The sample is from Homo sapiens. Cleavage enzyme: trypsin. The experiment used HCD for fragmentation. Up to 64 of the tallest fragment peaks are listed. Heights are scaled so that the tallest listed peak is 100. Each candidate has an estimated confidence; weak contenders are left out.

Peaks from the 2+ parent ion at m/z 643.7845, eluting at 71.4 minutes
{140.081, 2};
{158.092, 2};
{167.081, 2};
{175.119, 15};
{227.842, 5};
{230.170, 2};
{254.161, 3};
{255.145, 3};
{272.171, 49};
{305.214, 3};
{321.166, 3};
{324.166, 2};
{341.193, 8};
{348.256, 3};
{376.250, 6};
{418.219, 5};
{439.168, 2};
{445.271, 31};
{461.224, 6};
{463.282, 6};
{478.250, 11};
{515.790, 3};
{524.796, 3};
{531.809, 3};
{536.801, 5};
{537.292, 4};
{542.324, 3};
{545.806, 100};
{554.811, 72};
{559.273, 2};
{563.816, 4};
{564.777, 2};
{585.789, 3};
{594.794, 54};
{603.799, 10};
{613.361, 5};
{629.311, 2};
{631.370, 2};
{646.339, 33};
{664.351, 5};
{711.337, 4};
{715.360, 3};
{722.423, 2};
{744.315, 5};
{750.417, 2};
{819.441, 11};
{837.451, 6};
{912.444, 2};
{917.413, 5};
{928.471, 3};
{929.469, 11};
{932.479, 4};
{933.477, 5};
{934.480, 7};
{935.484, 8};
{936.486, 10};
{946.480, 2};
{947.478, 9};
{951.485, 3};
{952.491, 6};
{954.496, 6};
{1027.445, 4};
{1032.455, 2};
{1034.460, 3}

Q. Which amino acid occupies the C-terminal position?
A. R, arginine.

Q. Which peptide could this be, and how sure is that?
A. [TMTpro]-AS[Phospho]PAHS[Phospho]PR, probability 0.99

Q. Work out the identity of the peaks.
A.
158.092,y1-NH3
175.119,y1
254.161,y2-H2O
255.145,y2-NH3
272.171,y2
305.214,whole tag
341.193,y3-H3PO4
348.256,a1
376.250,b1
439.168,y3
445.271,b2-H3PO4
478.250,y4-H3PO4
542.324,b3-H3PO4
594.794,precursor-H3PO4++
613.361,b4-H3PO4
646.339,y6-H3PO4
711.337,b4
744.315,y6
750.417,b5-H3PO4
917.413,b6-H3PO4

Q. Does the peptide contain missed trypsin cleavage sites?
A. No missed cleavages.